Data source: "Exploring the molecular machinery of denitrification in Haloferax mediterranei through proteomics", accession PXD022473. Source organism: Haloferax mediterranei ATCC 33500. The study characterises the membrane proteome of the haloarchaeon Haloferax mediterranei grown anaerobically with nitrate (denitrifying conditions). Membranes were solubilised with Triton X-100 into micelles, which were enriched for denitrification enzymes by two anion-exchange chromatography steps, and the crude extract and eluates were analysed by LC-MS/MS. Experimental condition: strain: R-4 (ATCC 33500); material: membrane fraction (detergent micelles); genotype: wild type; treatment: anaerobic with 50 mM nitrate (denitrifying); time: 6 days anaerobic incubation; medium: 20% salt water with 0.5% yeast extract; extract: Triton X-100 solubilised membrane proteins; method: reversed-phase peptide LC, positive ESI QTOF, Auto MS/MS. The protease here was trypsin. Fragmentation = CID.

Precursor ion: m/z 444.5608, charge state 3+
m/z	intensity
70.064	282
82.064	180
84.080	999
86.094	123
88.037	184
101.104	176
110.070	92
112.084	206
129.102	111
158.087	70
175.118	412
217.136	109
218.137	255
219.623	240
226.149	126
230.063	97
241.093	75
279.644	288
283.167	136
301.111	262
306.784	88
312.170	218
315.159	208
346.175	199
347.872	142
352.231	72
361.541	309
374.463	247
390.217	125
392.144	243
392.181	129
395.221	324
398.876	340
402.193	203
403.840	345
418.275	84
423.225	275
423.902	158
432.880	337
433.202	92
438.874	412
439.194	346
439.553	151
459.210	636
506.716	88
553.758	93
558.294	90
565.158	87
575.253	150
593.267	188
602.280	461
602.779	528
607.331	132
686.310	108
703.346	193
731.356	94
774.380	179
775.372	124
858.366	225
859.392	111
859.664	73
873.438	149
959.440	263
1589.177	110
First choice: KPFTGGDAVM(ox)HR
Reliability: fairly high
Close rivals: nothing close
Modifications: oxidation on M10 | Chemical formula: C57H90N18O17S | Monoisotopic mass: 1330.6452 Da | Mass error: +11.5 ppm | Backbone bonds with an ion: 7 of 11 | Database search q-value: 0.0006 | Residues whose order the peaks leave open: T4-D7, M10-H11
Marked peaks: 70.064 (P immonium) | 84.080 (K-NH3 immonium) | 110.070 (H immonium) | 175.118 (y1) | 279.644 (y4(2+)) | 301.111 (int(GGDA)) | 315.159 (y5(2+)) | 346.175 (int(PFT)) | 392.181 (y7-H2O(2+)) | 423.225 (precursor-CH4SO(3+)) | 438.874 (precursor-NH3(3+)) | 459.210 (y3) | 553.758 (y10(2+)) | 593.267 (y11-H2O(2+)) | 602.280 (y11(2+)) | 602.779 (y11(2+) iso1) | 686.310 (b7-NH3) | 703.346 (b7) | 774.380 (b8) | 873.438 (b9) | 959.440 (y9)